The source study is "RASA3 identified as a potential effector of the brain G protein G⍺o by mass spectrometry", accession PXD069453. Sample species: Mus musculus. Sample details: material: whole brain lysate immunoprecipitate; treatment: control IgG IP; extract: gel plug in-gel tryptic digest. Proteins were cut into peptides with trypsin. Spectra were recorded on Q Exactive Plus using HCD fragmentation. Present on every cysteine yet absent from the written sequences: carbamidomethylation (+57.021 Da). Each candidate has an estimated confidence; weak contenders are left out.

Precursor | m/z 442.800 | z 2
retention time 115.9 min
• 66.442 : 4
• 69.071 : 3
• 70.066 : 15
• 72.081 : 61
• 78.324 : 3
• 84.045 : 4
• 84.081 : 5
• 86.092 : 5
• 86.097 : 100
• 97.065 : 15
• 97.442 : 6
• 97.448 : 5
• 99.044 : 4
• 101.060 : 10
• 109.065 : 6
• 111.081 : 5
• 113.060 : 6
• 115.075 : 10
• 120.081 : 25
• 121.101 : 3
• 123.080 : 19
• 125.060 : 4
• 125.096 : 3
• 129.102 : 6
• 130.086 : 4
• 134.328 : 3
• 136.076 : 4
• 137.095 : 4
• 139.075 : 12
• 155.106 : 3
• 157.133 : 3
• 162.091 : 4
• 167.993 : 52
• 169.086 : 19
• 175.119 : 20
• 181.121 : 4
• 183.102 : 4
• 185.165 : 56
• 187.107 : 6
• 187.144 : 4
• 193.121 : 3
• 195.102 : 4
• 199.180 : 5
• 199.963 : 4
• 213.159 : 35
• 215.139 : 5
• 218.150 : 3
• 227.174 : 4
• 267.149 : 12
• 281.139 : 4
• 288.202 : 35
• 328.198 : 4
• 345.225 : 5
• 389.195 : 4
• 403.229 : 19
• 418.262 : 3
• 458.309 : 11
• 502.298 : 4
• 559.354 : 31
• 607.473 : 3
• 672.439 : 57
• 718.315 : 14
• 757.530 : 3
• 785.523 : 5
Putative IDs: {"VLLTLGIR": 0.99}
Modifications: none; Chemical formula: C41H77N11O10; Theoretical neutral mass: 883.5855 Da; Explained intensity: 54%; Cleavages seen: 7 of 7; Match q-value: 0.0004; Source protein: Cell cycle and apoptosis regulator protein 2 (Ccar2, Q8VDP4); Protein's organism: Mus musculus; Observed mass: 883.585 Da; Order not shown by the fragments: none
Labelled peaks: imm L/I 86.097; imm V 72.081; y6 672.439; a2 185.165; y2 288.202; b2 213.159; y5 559.354; y1 175.119; y4 458.309; internal LL-CO 199.180; internal LT 215.139; y7 785.523; y3 345.225; internal LL 227.174; internal LT-CO 187.144; y3-NH3 328.198